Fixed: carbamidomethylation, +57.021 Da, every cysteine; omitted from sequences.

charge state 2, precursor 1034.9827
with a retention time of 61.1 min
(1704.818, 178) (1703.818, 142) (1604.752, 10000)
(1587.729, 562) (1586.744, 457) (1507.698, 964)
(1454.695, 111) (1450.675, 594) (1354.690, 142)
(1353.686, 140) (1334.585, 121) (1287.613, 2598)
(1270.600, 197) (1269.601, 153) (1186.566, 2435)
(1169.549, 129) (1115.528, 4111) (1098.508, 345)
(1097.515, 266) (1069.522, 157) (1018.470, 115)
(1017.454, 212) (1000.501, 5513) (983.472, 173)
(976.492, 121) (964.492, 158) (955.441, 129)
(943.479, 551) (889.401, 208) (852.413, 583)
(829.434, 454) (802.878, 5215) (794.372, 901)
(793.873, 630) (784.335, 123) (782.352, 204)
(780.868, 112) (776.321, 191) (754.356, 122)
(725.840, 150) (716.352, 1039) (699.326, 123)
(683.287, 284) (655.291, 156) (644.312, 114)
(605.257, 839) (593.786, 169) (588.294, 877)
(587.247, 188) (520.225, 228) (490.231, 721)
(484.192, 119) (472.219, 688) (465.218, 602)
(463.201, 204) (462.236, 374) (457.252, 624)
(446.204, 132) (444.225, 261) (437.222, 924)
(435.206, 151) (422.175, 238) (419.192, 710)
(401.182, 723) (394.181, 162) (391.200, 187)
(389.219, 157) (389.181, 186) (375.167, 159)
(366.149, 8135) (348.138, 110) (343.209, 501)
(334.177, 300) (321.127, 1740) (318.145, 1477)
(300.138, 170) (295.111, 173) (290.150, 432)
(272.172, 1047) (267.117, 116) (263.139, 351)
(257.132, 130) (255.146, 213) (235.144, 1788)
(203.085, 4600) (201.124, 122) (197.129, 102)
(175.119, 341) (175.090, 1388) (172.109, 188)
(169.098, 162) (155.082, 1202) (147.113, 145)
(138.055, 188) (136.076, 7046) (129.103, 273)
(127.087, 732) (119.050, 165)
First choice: AMYVPGYTAN(+0.98)GNIQMNAPR - near certain
Monoisotopic mass: 2067.9506 Da | Matched intensity: 87% | Protein: Calcium-activated chloride channel regulator 2 (CLCA2, Q9UQC9) | Position in protein: 709-727 | Protein's organism: Homo sapiens
Interpreted peaks:
y15 1604.752
b3 366.149
imm Y 136.076
y9 1000.501
y15^2 802.878
b2 203.085
y10 1115.528
y12 1287.613
y11 1186.566
int. YV-28 235.144
int. PGY 318.145
a2 175.090
int. PG 155.082
y2 272.172
y6 716.352
y14 1507.698
a4 437.222
y15-17^2 794.372
y5 588.294
int. PGYTAN(+0.98) 605.257
int. PG-28 127.087
int. PGYTA 490.231
int. PGYT 419.192
y15-18^2 793.873
y4 457.252
b4 465.218
y13 1450.675
y16^2 852.413
y15-17 1587.729
y8 943.479
y3 343.209
y15-18 1586.744
y7 829.434
int. YV 263.139
y10-17 1098.508
y1 175.119
y2-17 255.146
b7 782.352
y12-18 13C 1270.600
y16 13C 1704.818
int. MY 295.111
y9-17 983.472
y11^2 593.786
int. AP 169.098
int. MYV 394.181
y12-18 1269.601
y13^2 725.840
y16 1703.818
y6-17 699.326
y14^2 754.356
int. MY-28 267.117
y12^2 644.312
b3-18 348.138
int. VP 197.129

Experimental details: This one is from Homo sapiens. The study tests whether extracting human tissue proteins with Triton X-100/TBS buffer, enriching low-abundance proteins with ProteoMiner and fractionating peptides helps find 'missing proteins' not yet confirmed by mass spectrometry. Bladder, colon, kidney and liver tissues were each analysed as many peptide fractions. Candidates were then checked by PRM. Conditions of this sample: material: bladder tissue; method: LC-MS/MS, Q Exactive HF. The method of fragmentation was HCD.